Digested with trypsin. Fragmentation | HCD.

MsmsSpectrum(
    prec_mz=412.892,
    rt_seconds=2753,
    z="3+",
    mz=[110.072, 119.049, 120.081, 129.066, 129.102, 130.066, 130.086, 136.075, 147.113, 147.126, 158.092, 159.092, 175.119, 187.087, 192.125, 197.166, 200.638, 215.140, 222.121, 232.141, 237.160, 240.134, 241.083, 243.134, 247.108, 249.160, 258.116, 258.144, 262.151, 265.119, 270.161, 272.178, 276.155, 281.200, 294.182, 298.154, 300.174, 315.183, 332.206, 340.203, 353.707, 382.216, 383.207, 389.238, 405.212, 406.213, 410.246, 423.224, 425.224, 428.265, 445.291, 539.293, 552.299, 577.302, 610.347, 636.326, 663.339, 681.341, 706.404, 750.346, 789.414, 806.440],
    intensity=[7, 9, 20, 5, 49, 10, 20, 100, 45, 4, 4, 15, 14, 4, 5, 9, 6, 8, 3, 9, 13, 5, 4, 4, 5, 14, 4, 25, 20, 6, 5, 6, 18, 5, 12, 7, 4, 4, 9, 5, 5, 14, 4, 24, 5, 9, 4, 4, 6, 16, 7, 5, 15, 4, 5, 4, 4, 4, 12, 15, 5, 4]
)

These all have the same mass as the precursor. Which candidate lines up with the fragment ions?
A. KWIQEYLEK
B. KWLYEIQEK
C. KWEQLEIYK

A, i.e. KWIQEYLEK. Tally of matched b and y ions: 9 for A, 6 for B and 4 for C.

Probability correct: 0.99
What each peak is: y1-H2O 129.102 | y2-NH3++ 130.066 | y1-NH3 130.086 | imm. Y 136.075 | y1 147.113 | b2++ 158.092 | imm. W 159.092 | internal LE-CO 215.140 | internal LE 243.134 | y2-H2O 258.144 | y2 276.155 | b2-NH3 298.154 | b2 315.183 | y3 389.238 | y6++ 405.212 | b3 428.265 | b4-NH3 539.293 | y4 552.299 | y5-H2O 663.339 | y5 681.341